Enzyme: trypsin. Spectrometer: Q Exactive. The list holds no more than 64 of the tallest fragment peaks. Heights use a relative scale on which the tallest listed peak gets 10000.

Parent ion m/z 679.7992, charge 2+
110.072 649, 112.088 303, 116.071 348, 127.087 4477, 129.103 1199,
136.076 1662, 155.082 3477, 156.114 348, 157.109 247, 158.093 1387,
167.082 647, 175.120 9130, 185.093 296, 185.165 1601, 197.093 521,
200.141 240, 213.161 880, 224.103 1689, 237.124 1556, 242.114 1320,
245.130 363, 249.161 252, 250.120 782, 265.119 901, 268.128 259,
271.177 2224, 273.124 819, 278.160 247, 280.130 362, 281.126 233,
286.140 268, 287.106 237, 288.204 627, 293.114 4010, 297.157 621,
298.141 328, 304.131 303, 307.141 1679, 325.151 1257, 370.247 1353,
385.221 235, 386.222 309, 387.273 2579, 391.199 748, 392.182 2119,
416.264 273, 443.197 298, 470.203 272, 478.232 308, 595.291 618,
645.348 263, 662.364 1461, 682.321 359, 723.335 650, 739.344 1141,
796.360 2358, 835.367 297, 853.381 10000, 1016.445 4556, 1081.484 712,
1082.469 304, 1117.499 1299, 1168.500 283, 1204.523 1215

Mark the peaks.
y1 +R 175.12
y5 595.29
y6 +S 682.32
y7 +G 739.34
y8 +G 796.36
y9 +G 853.38
y10 +Y 1016.45
y11 +T 1117.50
y12 +S 1204.52
b2 +GP 155.08
b3 +S 242.11
y1-H2O 157.11
y1-NH3 158.09
y2-NH3 273.12
y9-H2O 835.37
b3-H2O 224.10
b4-H2O 325.15
a2 127.09
internal PS-H2O 167.08
internal PS 185.09
internal TY-CO 237.12
internal TY 265.12
internal PST-H2O 268.13
internal PST 286.14
imm R-NH3 112.09
imm Y 136.08

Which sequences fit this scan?
GPSTYGGGSSFADR
Match confidence: confident

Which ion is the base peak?
m/z 853.381, ion y9, the last 9 residues (GGGSSFADR), charge 1+.

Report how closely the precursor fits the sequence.
Calculation gives m/z 679.8022, hence an error of -4.4 ppm.

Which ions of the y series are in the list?
y1, y5, y6, y7, y8, y9, y10, y11 and y12.